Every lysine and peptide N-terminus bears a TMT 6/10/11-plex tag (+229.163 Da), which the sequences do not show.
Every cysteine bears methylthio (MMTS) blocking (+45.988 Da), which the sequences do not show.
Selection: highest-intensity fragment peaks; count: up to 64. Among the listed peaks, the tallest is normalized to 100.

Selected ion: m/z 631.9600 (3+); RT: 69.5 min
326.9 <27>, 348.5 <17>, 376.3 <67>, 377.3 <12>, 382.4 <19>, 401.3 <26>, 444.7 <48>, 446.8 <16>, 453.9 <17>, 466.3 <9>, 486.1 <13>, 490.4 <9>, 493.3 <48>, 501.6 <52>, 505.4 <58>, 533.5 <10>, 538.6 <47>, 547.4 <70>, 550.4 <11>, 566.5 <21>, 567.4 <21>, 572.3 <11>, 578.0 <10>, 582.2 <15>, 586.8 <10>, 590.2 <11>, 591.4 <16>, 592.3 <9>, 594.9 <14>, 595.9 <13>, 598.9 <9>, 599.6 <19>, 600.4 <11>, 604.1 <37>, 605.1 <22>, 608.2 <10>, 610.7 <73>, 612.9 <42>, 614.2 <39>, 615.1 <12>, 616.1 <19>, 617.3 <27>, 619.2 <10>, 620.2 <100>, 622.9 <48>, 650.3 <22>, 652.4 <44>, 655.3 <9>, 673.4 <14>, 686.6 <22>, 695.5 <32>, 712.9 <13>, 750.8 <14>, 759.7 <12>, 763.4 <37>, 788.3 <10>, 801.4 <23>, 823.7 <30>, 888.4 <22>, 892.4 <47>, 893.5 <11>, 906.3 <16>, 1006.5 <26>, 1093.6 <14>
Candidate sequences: {"TAVCIENSCM(ox)EK": "99%"}
PTMs: oxidation on M10; Precursor error: +0.1 ppm; Matched intensity: 51%; Bond coverage: 8 of 11; Source protein: Periostin (POSTN, Q15063); Location: 464-475; Taxon: Homo sapiens
Ion assignments: [(326.9, "y(3)^2+"), (376.3, "y(1)"), (377.3, "y(1) 13C"), (401.3, "y(4)^2+"), (444.7, "y(5)^2+"), (446.8, "b(6)^2+"), (501.6, "y(6)^2+"), (505.4, "y(2)"), (538.6, "b(8)-H2O^2+"), (547.4, "b(8)^2+"), (566.5, "y(7)^2+"), (612.9, "b(9)-H2O^2+"), (622.9, "y(8)^2+"), (650.3, "b(4)"), (652.4, "y(3)"), (695.5, "b(10)^2+"), (750.8, "b(11)-H2O^2+"), (763.4, "b(5)"), (801.4, "y(4)"), (888.4, "y(5)"), (892.4, "b(6)"), (893.5, "b(6) 13C"), (1006.5, "b(7)"), (1093.6, "b(8)")]

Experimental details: The sample analysed here came from Homo sapiens. Peptides were produced with trypsin as the protease. The measurements used Orbitrap Fusion Lumos as the mass spectrometer and CID for fragmentation. Expect fragment mass errors of up to 0.5 m/z.